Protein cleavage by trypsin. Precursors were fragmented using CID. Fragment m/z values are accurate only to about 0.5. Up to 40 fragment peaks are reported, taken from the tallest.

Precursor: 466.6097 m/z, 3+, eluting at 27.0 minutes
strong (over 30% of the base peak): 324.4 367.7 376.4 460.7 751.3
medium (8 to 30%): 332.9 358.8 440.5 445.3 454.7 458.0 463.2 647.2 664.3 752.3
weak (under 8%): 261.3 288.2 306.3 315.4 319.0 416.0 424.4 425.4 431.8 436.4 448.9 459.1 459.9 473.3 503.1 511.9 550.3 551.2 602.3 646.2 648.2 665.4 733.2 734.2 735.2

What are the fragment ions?
- y2, 463.2
- y3, 550.3
- y4, 647.2
- y4++, 324.4
- y5, 734.2
- y5++, 367.7
- b4, 664.3
- b4++, 332.9
- b5, 751.3
- b8++, 511.9
- y2-H2O, 445.3
- y5-H2O++, 358.8
- b5++ or y1, 376.4
- parent-H2O+++, 460.7
- y3 13C, 551.2
- y4 13C, 648.2
- b4 13C, 665.4
- y5 13C, 735.2
- b5 13C, 752.3

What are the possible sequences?
(+229.16)-HTPVSPSSK(+229.16)
Estimated probability: 99%
Also possible: -

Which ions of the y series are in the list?
y2, y3, y4 and y5.